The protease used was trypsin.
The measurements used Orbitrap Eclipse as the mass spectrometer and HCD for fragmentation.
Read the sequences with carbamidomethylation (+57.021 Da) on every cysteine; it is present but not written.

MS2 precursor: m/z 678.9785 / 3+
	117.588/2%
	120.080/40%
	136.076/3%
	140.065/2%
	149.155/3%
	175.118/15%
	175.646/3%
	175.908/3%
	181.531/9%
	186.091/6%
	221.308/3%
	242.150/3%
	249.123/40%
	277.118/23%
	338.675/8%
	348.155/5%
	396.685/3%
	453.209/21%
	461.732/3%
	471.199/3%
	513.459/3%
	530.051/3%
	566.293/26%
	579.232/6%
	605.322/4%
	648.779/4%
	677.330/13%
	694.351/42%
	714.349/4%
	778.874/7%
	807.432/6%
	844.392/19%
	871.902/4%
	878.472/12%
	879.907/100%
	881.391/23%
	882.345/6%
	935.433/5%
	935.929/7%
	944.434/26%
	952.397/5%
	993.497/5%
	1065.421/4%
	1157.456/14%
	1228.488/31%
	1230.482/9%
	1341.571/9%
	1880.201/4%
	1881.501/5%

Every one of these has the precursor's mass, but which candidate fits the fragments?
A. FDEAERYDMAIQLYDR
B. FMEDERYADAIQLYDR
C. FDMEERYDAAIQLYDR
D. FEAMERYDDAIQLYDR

Answer: D

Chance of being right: 0.99
Annotation: 879.907 -> y14++; 694.351 -> y5; 120.080 -> immonium F; 249.123 -> a2; 1228.488 -> b10; 566.293 -> y4; 944.434 -> y15++; 277.118 -> b2; 453.209 -> y3; 844.392 -> y13++; 175.118 -> y1; 1157.456 -> b9; 677.330 -> y5-NH3; 878.472 -> y7; 1341.571 -> b11; 338.675 -> y5-H2O++; 778.874 -> y12++; 935.929 -> y15-H2O++ M+1; 579.232 -> b9++; 807.432 -> y6; 993.497 -> y8; 348.155 -> b3; 935.433 -> y15-H2O++; 714.349 -> y11++; 242.150 -> internal IQ; 136.076 -> immonium Y